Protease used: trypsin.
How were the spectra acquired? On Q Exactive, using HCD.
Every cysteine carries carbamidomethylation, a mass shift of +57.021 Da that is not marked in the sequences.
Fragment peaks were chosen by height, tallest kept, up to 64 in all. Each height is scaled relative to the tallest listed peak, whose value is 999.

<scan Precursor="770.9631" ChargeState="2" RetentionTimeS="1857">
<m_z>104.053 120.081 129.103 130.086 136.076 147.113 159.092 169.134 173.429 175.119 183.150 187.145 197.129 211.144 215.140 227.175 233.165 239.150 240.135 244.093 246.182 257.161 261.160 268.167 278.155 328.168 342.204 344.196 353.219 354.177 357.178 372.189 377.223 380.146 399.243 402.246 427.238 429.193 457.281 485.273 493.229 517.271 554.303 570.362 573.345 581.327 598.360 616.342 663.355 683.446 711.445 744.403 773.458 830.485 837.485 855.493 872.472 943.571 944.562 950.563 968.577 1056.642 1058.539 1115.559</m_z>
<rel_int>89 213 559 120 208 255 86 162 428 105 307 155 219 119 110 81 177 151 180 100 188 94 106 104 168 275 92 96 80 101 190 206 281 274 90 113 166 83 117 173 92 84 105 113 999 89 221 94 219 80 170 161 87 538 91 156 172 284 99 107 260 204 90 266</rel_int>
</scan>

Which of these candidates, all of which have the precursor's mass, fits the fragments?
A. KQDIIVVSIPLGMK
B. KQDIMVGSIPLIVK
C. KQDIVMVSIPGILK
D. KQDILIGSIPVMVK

D: KQDILIGSIPVMVK.

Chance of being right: 99%
Labelled peaks:
104.053 → imm. M
129.103 → y1-H2O
130.086 → y1-NH3
147.113 → y1
169.134 → PV-CO internal
183.150 → IP-CO internal
197.129 → PV internal
211.144 → IP internal
227.175 → IL internal
239.150 → b2-H2O
240.135 → b2-NH3
244.093 → QD internal
246.182 → y2
257.161 → b2
328.168 → PVM internal
342.204 → DIL internal
344.196 → a3
354.177 → b3-H2O
357.178 → QDI internal
372.189 → b3
377.223 → y3
427.238 → PVMV internal
457.281 → a4
485.273 → b4
570.362 → a5
573.345 → y5
581.327 → b5-NH3
598.360 → b5
683.446 → a6
711.445 → b6
773.458 → y7
830.485 → y8
837.485 → b8-H2O
855.493 → b8
943.571 → y9
950.563 → b9-H2O
968.577 → b9
1056.642 → y10